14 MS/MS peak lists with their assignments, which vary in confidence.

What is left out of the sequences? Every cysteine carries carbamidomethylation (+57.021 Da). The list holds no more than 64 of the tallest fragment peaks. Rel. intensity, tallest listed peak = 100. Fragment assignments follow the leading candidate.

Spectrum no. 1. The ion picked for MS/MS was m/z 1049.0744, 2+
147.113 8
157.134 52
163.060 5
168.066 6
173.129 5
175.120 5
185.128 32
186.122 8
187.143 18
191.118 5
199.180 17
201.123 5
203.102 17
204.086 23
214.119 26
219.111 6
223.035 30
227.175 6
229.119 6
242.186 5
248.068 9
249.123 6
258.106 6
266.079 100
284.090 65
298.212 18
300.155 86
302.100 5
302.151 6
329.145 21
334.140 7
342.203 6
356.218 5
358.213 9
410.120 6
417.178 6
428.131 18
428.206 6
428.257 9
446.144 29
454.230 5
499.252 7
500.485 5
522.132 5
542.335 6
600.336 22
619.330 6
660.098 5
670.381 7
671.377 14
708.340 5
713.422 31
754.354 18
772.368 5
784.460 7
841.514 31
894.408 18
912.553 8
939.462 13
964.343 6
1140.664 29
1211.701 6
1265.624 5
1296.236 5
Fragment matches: no assignments
Likeliest peptide: unassigned

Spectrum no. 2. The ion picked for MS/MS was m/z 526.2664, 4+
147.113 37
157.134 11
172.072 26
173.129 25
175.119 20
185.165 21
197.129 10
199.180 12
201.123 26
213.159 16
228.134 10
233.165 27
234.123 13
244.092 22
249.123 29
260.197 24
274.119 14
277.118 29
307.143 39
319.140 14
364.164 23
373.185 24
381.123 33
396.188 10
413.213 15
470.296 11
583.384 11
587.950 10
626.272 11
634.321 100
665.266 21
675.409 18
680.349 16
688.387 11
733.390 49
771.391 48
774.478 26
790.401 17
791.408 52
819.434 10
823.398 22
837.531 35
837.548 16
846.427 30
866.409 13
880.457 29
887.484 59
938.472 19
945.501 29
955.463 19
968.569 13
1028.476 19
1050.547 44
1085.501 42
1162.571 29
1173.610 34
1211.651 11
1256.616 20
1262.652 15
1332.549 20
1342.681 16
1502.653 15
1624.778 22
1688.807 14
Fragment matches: y1 at 147.113 | y2 at 260.197 | y10 at 1162.571 | y14 at 1624.778 | y15^3+ at 587.950 | b3 at 228.134
Likeliest peptide: GAVLHFTDVGEQTSREDLK
P(correct): 50%
Competing matches: something else (confidence 50%)

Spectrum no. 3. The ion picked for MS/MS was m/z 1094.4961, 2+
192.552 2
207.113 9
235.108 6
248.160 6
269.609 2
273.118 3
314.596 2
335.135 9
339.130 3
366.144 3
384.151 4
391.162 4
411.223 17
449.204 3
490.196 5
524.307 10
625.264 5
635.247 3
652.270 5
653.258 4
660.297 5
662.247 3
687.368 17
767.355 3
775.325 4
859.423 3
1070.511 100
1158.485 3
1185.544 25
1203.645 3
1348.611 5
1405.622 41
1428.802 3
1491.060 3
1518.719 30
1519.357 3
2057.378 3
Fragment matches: y3 at 411.223 | y4 at 524.307 | y5 at 687.368 | b4 at 490.196 | b10 at 1158.485
Likeliest peptide: [Acetyl]-SLCSPVDPEMDDLYITYK
P(correct): 90%
Modifications: acetylation on the N-terminus; Matched intensity: 15%; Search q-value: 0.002

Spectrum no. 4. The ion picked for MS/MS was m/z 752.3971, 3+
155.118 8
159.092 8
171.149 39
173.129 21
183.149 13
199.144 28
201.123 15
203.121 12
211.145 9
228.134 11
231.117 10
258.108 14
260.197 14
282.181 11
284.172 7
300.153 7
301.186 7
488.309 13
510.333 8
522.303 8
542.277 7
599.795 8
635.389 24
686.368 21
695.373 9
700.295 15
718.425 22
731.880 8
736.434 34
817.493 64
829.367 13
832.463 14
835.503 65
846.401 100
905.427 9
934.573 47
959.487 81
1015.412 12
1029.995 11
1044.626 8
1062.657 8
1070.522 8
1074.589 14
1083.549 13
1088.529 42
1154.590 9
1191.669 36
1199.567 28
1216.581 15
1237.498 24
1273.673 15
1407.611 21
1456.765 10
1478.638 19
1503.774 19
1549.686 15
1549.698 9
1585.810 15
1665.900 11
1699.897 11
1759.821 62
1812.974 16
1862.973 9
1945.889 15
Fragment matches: no assignments
Likeliest peptide: no peptide assigned

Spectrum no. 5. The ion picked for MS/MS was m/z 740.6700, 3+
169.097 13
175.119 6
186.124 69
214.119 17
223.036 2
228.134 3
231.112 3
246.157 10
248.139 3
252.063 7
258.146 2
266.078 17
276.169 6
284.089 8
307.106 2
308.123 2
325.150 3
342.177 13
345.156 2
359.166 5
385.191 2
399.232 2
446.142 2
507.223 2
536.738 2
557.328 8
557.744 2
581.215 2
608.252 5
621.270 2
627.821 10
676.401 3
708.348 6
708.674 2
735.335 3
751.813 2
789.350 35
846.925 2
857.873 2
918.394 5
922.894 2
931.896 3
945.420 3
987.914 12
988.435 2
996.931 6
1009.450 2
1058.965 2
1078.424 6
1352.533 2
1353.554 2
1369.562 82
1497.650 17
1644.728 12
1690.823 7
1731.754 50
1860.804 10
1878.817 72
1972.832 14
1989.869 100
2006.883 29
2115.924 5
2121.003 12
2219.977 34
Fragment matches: no assignments
Likeliest peptide: no reliable match

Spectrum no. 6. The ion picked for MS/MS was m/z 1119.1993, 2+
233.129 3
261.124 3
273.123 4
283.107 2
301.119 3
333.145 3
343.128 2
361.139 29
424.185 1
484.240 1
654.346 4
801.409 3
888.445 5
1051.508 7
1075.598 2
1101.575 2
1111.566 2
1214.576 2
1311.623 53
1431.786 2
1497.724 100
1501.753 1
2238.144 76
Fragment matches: no assignments
Likeliest peptide: not identified

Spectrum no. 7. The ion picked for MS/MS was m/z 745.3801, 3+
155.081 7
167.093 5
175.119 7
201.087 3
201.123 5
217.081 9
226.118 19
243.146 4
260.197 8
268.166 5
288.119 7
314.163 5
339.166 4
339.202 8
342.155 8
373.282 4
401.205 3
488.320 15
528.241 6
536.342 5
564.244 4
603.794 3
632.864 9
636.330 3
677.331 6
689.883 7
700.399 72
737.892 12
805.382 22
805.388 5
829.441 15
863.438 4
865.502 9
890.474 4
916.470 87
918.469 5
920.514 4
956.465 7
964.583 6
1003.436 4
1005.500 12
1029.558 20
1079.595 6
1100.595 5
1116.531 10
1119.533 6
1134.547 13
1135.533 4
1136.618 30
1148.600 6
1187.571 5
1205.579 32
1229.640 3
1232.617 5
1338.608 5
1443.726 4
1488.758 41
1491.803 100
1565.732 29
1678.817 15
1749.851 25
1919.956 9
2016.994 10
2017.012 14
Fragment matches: no assignments
Likeliest peptide: not identified

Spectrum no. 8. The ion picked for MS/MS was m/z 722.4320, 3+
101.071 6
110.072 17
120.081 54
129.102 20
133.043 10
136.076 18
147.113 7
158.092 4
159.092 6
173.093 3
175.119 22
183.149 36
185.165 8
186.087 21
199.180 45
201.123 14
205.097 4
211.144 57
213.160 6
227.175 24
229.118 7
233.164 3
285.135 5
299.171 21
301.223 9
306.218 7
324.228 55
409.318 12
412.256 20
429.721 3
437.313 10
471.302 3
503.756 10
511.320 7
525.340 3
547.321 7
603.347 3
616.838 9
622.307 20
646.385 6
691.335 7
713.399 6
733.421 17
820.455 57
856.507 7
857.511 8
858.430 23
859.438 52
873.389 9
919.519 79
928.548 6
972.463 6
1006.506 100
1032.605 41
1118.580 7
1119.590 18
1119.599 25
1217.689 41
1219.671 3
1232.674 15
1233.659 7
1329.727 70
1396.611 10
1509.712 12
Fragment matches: no assignments
Likeliest peptide: unassigned

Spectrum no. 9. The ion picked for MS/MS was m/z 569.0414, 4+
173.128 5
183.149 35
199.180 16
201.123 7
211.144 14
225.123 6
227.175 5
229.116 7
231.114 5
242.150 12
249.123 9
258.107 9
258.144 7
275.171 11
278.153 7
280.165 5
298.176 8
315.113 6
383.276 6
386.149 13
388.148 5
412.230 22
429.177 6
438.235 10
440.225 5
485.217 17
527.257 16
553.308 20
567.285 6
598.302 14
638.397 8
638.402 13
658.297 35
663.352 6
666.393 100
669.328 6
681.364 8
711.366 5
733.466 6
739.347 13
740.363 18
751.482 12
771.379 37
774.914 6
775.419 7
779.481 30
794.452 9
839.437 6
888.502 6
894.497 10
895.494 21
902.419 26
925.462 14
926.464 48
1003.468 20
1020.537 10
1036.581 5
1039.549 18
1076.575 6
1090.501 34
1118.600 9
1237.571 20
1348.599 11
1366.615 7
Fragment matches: no assignments
Likeliest peptide: unassigned

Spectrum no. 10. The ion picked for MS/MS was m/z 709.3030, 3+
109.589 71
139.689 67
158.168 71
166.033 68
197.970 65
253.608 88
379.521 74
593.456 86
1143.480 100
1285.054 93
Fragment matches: no assignments
Likeliest peptide: none found

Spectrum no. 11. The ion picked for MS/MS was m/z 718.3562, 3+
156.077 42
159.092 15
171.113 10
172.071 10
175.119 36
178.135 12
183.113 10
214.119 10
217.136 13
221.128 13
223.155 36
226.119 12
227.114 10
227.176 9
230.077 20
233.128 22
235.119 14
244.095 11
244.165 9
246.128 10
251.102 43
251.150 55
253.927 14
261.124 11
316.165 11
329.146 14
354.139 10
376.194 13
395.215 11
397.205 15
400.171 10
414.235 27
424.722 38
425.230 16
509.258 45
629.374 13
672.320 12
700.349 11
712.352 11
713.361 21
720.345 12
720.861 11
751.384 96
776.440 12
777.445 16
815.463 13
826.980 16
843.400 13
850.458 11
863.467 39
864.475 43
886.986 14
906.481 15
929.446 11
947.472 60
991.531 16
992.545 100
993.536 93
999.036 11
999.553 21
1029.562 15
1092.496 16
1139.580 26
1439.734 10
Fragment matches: no assignments
Likeliest peptide: no reliable match

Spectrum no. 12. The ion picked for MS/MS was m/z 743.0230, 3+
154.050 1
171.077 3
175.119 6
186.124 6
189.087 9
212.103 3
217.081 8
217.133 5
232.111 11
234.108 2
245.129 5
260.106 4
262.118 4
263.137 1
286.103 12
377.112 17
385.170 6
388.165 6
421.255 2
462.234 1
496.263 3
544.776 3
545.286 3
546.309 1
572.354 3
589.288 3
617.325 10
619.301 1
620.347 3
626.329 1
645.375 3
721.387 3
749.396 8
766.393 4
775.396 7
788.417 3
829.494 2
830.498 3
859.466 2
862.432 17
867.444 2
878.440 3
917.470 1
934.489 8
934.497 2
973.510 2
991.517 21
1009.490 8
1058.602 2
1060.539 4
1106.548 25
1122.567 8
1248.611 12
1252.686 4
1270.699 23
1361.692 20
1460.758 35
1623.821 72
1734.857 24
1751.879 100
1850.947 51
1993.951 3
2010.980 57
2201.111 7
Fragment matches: no assignments
Likeliest peptide: no confident match

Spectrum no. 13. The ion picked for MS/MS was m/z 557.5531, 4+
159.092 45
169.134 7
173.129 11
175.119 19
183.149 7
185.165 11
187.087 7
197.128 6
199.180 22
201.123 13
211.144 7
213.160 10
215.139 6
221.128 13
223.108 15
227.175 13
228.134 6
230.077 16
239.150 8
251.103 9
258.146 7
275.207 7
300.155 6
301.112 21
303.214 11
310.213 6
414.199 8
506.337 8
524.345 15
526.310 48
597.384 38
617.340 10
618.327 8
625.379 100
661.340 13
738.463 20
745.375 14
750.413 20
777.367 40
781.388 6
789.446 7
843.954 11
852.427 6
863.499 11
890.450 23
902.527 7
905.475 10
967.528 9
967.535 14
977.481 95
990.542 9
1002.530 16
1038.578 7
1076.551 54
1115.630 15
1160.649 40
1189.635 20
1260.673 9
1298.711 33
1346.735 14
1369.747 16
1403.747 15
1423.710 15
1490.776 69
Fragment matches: no assignments
Likeliest peptide: no peptide assigned

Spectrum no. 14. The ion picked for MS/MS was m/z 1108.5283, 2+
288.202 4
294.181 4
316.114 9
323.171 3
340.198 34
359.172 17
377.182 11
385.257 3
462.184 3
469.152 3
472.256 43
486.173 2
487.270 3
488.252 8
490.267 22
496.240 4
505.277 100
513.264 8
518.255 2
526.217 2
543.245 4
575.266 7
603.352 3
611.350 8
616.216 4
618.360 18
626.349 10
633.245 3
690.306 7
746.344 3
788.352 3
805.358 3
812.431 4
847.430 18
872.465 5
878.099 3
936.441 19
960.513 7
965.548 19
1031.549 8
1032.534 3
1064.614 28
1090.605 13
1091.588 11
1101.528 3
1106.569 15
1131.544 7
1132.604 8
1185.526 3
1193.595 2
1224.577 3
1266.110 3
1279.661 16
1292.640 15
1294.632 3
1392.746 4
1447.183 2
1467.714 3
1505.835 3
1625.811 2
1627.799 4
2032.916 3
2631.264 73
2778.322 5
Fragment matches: y2 at 288.202 | y7 at 847.430 | y8 at 960.513 | y9 at 1031.549 | y10 at 1132.604 | y11 at 1279.661 | y12 at 1392.746 | y13 at 1505.835
Likeliest peptide: EEYECLLFTALPFAEDLR
P(correct): 90%
Modifications: only the fixed ones; Matched intensity: 10%; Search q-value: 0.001

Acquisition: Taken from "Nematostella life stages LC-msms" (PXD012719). Source organism: Nematostella vectensis. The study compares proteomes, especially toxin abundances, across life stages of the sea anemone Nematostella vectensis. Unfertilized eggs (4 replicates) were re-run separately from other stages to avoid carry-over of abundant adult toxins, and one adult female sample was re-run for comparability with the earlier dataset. Digestion of the proteins employed trypsin. Instrument = Q Exactive. Note that fragments of known charge are reported as if singly charged.